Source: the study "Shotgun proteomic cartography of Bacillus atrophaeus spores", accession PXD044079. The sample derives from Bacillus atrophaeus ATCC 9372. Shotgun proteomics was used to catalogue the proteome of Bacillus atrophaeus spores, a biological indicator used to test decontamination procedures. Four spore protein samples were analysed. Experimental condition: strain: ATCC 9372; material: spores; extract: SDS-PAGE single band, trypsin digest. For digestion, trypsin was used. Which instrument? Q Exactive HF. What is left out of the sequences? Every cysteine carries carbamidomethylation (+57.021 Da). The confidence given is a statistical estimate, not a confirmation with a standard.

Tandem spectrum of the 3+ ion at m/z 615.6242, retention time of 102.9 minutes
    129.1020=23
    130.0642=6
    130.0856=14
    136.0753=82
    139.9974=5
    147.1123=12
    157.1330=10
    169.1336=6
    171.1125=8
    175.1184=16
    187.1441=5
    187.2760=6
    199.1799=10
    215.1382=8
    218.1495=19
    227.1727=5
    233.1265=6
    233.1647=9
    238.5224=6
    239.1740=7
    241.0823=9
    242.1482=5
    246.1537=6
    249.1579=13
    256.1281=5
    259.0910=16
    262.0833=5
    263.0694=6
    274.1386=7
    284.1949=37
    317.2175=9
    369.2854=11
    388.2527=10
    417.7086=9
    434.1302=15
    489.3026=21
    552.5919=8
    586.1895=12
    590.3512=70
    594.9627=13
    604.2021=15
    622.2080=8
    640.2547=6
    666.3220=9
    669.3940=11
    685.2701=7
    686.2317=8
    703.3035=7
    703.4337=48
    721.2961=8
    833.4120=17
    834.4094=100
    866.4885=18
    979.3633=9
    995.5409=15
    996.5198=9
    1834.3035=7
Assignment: M[+15.9949]DNGSTVEEYITTAVAK
ID confidence: 0.99
Modified residues: oxidation on M1 | Elemental formula: C77H125N19O31S | Theoretical neutral mass: 1843.8510 Da | Mass error: -0.1 ppm | Backbone bonds with an ion: 12 of 16 | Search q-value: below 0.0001 | Protein match: Elongation factor Ts (tsf, A0ABM5LWE4) | Protein positions: 115-131 | Neutral mass: 1843.851 Da | Order not fixed by the main ion series: M1-D2, N3-G4, S5-T6, V7-E8
Peak annotations: 129.1020 y1-H2O | 130.0856 y1-NH3 | 136.0753 imm. Y | 147.1123 y1 | 171.1125 AV internal | 187.1441 IT-CO internal | 215.1382 IT internal | 218.1495 y2 | 241.0823 EE-H2O internal | 242.1482 AVA internal | 256.1281 TTA-H2O internal | 259.0910 EE internal | 263.0694 b2 | 274.1386 TTA internal | 317.2175 y3 | 388.2527 y4 | 434.1302 b4 | 489.3026 y5 | 590.3512 y6 | 604.2021 b6-H2O | 622.2080 b6 | 703.4337 y7 | 866.4885 y8 | 979.3633 b9 | 995.5409 y9